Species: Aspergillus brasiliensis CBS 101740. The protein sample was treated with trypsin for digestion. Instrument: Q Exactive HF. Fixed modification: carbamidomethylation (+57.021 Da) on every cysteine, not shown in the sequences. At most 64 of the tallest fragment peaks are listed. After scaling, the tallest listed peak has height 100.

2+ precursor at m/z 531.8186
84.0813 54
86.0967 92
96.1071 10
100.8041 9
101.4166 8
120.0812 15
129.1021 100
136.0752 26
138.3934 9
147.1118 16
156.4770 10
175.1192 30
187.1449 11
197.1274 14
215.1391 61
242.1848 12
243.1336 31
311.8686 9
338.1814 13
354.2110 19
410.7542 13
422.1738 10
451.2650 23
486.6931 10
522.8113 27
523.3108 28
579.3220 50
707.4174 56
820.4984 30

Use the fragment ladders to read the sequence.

With m/z 531.8186 and charge 2+, the precursor has a neutral mass of 1061.623 Da.

The y-ion series, read from the C-terminus, with a start of 19.018 (water plus a proton):
y1 175.1192: +156.1014 = R
y2 338.1814: +163.0622 = Y
y3 451.2650: +113.0836 = L/I
y4 579.3220: +128.0570 = Q
y5 707.4174: +128.0954 = K
y6 820.4984: +113.0810 = L/I
From the end of the y ladder to the whole peptide (MH+): 242.13 = a gap consistent with E + L/I, or K + N

The steps fix <242.13>LKQLYR, where a mass stands for residues that they leave open. Any L could be I.

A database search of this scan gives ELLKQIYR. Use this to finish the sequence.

242.13: EL, 242.127 by calculation
Calculated mass 1061.623 Da; observed 1061.623 Da.

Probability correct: 99%
Peaks accounted for: 84.0813 = K-NH3 immonium | 86.0967 = L/I immonium | 136.0752 = Y immonium | 175.1192 = y1 | 215.1391 = a2 | 242.1848 = int LK | 243.1336 = b2 | 338.1814 = y2 | 354.2110 = y5 2+ | 410.7542 = y6 2+ | 451.2650 = y3 | 522.8113 = precursor-H2O 2+ | 523.3108 = precursor-H2O 2+ iso1 | 579.3220 = y4 | 707.4174 = y5 | 820.4984 = y6